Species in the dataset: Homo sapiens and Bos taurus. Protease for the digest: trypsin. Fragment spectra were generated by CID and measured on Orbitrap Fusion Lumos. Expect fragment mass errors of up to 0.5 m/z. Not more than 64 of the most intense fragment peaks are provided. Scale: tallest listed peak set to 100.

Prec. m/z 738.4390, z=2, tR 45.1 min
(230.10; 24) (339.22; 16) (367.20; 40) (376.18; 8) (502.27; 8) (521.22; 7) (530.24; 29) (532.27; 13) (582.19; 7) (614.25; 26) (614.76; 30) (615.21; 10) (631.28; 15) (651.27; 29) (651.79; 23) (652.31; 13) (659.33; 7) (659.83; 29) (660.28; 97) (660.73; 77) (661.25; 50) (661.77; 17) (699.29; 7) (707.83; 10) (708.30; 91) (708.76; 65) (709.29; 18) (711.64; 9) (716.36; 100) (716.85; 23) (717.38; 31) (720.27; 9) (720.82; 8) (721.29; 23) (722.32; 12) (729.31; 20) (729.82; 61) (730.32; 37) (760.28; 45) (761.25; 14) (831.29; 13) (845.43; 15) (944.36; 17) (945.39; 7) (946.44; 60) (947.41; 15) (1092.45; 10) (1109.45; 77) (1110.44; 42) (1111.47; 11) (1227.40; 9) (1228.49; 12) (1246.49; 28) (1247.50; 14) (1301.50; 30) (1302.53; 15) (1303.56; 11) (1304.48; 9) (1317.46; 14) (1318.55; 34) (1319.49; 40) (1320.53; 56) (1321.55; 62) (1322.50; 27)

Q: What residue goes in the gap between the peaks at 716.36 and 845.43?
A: The gap equals 129.07 and corresponds to glutamate (E), which has a residue mass of 129.04.

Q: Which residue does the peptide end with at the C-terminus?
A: Residue: arginine (R).

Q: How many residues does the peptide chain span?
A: 8 amino acid residues.

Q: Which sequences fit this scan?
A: (+229.16)-HYTEAIK(+229.16)R, probability 0.99

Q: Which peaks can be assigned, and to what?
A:
339.22 → a(1)
367.20 → b(1)
502.27 → a(2)
530.24 → b(2)
532.27 → y(2)
631.28 → b(3)
651.27 → b(7)²⁺
699.29 → y(4)-NH3
716.36 → y(4)
729.31 → parent-H2O²⁺
730.32 → parent-NH3²⁺
760.28 → b(4)
761.25 → b(4) M+1
831.29 → b(5)
845.43 → y(5)
944.36 → b(6)
945.39 → b(6) M+1
946.44 → y(6)
947.41 → y(6) M+1
1092.45 → y(7)-NH3
1109.45 → y(7)
1110.44 → y(7) M+1
1301.50 → b(7)
1302.53 → b(7) M+1